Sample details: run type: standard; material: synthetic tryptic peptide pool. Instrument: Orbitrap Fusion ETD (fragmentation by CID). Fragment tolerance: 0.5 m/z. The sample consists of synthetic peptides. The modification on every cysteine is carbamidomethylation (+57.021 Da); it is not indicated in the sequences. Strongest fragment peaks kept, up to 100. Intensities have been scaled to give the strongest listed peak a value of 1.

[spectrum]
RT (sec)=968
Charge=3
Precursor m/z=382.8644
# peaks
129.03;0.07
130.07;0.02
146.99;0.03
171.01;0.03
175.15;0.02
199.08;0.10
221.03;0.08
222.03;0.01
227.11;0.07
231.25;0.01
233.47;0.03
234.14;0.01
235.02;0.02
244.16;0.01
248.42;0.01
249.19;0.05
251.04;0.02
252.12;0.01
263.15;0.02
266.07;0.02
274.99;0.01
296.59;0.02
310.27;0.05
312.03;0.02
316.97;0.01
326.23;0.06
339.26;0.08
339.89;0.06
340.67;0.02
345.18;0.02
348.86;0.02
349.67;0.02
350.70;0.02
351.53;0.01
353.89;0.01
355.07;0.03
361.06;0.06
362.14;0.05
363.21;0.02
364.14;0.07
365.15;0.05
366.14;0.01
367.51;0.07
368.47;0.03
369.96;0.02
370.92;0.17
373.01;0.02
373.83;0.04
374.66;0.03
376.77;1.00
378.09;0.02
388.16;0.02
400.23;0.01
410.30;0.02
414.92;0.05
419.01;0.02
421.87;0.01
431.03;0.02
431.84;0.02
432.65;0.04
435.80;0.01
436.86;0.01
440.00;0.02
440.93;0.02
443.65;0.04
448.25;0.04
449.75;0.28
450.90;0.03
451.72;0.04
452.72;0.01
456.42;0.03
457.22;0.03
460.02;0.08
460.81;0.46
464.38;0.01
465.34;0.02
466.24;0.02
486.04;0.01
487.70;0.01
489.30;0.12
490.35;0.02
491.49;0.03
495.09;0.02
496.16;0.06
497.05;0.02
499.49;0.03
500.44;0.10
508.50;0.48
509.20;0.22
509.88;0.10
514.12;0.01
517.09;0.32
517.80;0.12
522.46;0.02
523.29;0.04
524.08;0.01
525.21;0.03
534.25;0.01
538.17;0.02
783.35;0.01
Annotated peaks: y1 (146.99) | a2 (199.08) | b2 (227.11) | b6++ (326.23) | parent-H2O+++ (376.77) | y8++ (460.81) | y4 (496.16) | y4 13C (497.05) | b9++ (500.44) | y9++ (517.09)
Peptide call: IIHTGEN(+0.98)AYK (probable, 95%)
PTMs: deamidation on N7
Chemical formula: C51H79N13O17
Calculated monoisotopic mass: 1145.5717 Da
Precursor mass error: -0.3 ppm
Intensity explained: 37%
Bond coverage: 4 of 9
Precursor neutral mass: 1145.571 Da
Residues the ladder does not order: H3-E6, N7-Y9